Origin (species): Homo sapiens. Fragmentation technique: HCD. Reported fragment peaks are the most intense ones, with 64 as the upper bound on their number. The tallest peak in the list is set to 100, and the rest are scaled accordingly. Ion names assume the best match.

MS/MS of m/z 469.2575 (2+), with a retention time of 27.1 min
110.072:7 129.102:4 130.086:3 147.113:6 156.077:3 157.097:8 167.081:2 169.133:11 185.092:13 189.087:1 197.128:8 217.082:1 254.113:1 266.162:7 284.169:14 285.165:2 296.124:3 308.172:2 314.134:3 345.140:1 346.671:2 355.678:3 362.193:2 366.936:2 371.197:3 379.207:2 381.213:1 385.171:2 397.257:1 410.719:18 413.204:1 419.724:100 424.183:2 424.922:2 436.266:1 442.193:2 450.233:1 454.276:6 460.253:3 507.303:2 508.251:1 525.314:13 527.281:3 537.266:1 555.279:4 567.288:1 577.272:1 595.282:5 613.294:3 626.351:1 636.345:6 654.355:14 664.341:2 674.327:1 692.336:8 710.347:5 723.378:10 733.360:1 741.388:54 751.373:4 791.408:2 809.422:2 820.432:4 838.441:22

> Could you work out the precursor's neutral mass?
Neutral mass: 936.500 Da; formula: (m/z − 1.00728) × 2.

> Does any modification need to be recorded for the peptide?
Negative.

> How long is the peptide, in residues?
9 residues in total.

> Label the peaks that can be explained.
147.113	y1+ +K
284.169	y2+ +H
397.257	y3+ +I
454.276	y4+ +G
525.314	y5+ +A
741.388	y7+ +SE
371.197	y7++
838.441	y8+ +P
419.724	y8++
197.128	b2+ +VP
413.204	b4+ +SE
791.408	b8+
129.102	y1-H2O+
130.086	y1-NH3+
266.162	y2-H2O+
436.266	y4-H2O+
723.378	y7-H2O+
362.193	y7-H2O++
820.432	y8-H2O+
410.719	y8-H2O++
169.133	a2+
460.253	parent-H2O++
157.097	internal PS-CO
167.081	internal PS-H2O
185.092	internal PS
189.087	internal SE-CO
217.082	internal SE
296.124	internal PSE-H2O
308.172	internal GIH
314.134	internal PSE
345.140	internal SEAG
379.207	internal AGIH
385.171	internal PSEA
442.193	internal PSEAG
555.279	internal PSEAGI
110.072	imm(H)

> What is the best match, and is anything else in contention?
1) VPSEAGIHK (0.99)